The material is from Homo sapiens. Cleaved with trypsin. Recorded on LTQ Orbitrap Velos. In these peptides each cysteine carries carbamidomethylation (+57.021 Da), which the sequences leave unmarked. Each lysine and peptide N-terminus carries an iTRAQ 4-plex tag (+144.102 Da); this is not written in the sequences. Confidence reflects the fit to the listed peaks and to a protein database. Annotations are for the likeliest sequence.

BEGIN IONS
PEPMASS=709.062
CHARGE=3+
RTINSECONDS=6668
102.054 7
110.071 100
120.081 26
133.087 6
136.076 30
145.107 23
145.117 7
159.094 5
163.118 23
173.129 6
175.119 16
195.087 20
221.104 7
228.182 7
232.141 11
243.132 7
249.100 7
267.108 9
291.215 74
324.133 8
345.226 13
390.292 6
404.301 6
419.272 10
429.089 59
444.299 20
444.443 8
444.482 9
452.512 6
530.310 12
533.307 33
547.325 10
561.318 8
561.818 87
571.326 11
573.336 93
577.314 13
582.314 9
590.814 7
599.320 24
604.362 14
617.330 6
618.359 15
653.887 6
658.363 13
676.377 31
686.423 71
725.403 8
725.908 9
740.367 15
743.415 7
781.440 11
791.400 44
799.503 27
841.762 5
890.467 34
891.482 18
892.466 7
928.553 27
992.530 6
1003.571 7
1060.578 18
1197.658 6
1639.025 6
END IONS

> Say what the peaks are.
102.05 is imm. E; 110.07 is imm. H; 195.09 is internal HG; 232.14 is b1; 243.13 is internal EI; 249.10 is internal EH-H2O; 267.11 is internal EH; 291.22 is y1; 324.13 is internal EHG; 345.23 is b2; 419.27 is y2; 444.30 is b3; 530.31 is y3-NH3; 533.31 is b8²⁺; 547.33 is y3; 561.82 is b9²⁺; 573.34 is b4; 590.81 is y9-NH3²⁺; 599.32 is y9²⁺; 618.36 is b10²⁺; 658.36 is y4-H2O; 676.38 is y4; 686.42 is b5; 725.40 is b12²⁺; 725.91 is b12²⁺ iso1; 791.40 is y5; 799.50 is b6; 890.47 is y6; 928.55 is b7; 1003.57 is y7; 1060.58 is y8

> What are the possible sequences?
SLVEIIEHGLVDEQQK, firm

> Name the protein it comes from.
Splicing factor 3B subunit 1 (SF3B1, O75533), residues 685 to 700.

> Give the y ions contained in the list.
y1, y2, y3, y4, y5, y6, y7, y8 and y9.